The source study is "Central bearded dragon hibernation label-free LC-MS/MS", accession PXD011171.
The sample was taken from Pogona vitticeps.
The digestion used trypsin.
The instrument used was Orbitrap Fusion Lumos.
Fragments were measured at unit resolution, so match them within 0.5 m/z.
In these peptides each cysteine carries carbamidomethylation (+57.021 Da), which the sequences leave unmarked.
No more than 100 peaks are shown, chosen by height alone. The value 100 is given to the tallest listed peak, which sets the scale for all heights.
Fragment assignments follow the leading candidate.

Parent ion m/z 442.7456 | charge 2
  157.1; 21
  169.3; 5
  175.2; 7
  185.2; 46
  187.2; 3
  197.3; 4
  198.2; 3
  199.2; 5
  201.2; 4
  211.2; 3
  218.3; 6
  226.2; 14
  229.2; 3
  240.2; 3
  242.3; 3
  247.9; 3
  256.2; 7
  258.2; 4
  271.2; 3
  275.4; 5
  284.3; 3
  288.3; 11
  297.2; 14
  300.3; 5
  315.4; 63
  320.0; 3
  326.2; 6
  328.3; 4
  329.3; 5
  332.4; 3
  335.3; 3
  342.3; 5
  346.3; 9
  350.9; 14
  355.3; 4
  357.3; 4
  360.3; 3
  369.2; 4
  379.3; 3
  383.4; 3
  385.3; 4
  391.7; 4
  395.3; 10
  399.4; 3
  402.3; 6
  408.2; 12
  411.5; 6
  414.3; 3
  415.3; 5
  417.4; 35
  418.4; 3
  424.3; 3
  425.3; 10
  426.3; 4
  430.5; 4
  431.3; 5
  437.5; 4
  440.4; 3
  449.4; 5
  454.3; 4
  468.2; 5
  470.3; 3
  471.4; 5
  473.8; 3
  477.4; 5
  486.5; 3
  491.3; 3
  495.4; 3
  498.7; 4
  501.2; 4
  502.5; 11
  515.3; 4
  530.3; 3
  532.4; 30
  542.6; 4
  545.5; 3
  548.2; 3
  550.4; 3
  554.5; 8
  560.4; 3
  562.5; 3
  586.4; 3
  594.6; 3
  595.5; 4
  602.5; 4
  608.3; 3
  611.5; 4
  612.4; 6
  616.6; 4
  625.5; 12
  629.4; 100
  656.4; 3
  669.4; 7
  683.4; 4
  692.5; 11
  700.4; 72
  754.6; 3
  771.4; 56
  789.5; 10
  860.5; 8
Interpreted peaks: 175.2 (y1), 288.3 (y2), 417.4 (y3), 532.4 (y4), 629.4 (y5), 315.4 (y5^2), 700.4 (y6), 350.9 (y6^2), 771.4 (y7), 185.2 (b2), 256.2 (b3), 271.2 (y2-17), 515.3 (y4-17), 612.4 (y5-17), 683.4 (y6-17), 335.3 (b4-18), 692.5 (b7-18), 157.1 (a2 or y1-18), 418.4 (y3 M+1)
Top candidate: LAAPDELR, secure, 99%
Modified residues: none
Molecular formula: C38H65N11O13
Error: +0.4 ppm
Explained intensity: 56%
Bond coverage: 7 of 7
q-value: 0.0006
Protein: Alpha-1,4 glucan phosphorylase (PYGM, A0A6J0UG01)